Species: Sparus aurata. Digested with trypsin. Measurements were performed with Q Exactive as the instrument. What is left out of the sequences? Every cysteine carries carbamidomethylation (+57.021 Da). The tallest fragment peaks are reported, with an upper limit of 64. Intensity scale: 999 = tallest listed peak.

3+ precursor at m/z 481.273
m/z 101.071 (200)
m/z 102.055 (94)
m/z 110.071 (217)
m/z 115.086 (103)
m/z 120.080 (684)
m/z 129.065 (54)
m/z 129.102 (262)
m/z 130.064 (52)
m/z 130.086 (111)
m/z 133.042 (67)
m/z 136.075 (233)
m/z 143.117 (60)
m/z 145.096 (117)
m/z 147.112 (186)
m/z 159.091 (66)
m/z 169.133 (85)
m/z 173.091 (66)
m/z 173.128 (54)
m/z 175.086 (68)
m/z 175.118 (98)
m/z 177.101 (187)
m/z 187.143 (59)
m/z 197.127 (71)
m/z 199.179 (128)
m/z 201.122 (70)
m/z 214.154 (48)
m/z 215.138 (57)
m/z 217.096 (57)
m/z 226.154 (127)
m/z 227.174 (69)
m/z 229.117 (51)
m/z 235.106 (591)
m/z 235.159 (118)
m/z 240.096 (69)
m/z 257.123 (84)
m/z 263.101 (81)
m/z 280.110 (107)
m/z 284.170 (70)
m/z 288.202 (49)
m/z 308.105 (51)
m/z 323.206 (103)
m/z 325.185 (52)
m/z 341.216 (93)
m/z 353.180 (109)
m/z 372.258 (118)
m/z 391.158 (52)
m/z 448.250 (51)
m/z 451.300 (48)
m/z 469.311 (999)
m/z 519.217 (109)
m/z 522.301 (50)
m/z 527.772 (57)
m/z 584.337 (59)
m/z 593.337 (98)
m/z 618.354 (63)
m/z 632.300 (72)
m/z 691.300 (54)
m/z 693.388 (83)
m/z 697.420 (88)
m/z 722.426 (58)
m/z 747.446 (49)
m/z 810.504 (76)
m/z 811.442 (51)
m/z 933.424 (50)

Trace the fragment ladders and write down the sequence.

Precursor neutral mass is 1440.797 Da (m/z 481.273, charge state 3+).

For the y series, read from the C-terminus and start from water plus a proton (19.018):
y1 147.112: +128.094 = K
y3 372.258: +225.146 = tentatively K + P, order unknown
y4 469.311: +97.053 = P
y5 584.337: +115.026 = D
y6 697.420: +113.083 = L/I
y7 810.504: +113.084 = L/I
MH+ - last y ion: 631.30 = a gap that this step does not resolve

b ladder, read from the N-terminal end, beginning with a proton (1.007):
b2 263.101: +262.094 = tentatively D + F, or M + M, order unknown
b3 391.158: +128.057 = Q
b4 519.217: +128.059 = Q
b5 632.300: +113.083 = L/I

These steps get as far as [262.094]QQLLLDP[225.146]K, leaving the gaps open. L = Leu or Ile.

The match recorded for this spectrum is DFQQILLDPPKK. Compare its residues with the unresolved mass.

DF weighs 262.095, for the gap of 262.094.
PK weighs 225.148, for the gap of 225.146.
Total: 1440.798 Da calculated, 1440.797 Da from the precursor.

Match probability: 99%
Annotation: y(4)+ at 469.311; imm(F) at 120.080; a(2)+ at 235.106; y(1)-H2O+ at 129.102; imm(Q) at 101.071; y(1)+ at 147.112; int IL-CO at 199.179; int PK at 226.154; y(4)++ at 235.159; y(3)+ at 372.258; y(1)-NH3+ at 130.086; b(4)+ at 519.217; int PPK at 323.206; y(6)+ at 697.420; int QQ at 257.123; b(2)+ at 263.101; y(7)+ at 810.504; b(5)+ at 632.300; int LD-CO at 201.122; int IL at 227.174; y(5)+ at 584.337; b(3)+ at 391.158; int LD at 229.117; y(4)-H2O+ at 451.300